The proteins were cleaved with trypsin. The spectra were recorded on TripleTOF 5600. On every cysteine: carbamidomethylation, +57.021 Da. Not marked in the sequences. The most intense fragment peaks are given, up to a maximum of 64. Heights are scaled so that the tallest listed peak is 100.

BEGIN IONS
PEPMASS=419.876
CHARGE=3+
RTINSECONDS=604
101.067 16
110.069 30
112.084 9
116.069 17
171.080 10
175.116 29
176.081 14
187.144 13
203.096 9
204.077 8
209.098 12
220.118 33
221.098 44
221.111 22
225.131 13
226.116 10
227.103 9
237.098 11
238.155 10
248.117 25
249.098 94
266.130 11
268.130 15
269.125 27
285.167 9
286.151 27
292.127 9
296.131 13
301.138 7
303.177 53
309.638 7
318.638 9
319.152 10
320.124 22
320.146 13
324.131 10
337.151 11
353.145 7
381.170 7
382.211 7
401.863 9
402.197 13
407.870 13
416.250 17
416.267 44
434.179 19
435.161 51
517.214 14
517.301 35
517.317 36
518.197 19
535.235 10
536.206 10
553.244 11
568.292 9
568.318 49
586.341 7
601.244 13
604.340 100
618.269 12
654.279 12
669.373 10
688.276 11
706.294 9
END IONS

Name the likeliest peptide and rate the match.
QHADTTSTIQR (prob. 0.99)

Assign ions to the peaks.
| m/z | ion |
|---|---|
| 604.34 | y5 |
| 249.10 | b2-NH3 |
| 303.18 | y2 |
| 435.16 | b4-NH3 |
| 416.27 | y3 |
| 517.32 | y4 |
| 110.07 | imm(H) |
| 175.12 | y1 |
| 286.15 | y2-NH3 |
| 248.12 | b2-H2O |
| 434.18 | b4-H2O |
| 654.28 | b6 |
| 266.13 | b2 |
| 553.24 | b5 |
| 536.21 | b5-NH3 |
| 535.24 | b5-H2O |
| 324.13 | internal HAD |
| 319.15 | b3-H2O |
| 318.64 | b6-H2O²⁺ |
| 285.17 | y2-H2O |
| 586.34 | y5-H2O |

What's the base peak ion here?
The peak at m/z 604.340 comes from y5, that is, the last 5 residues (STIQR), charge 1+.

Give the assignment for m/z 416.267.
m/z 416.267 is labelled y3, which refers to the last 3 residues (IQR), charge 1+.

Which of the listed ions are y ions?
y1, y2, y3, y4 and y5.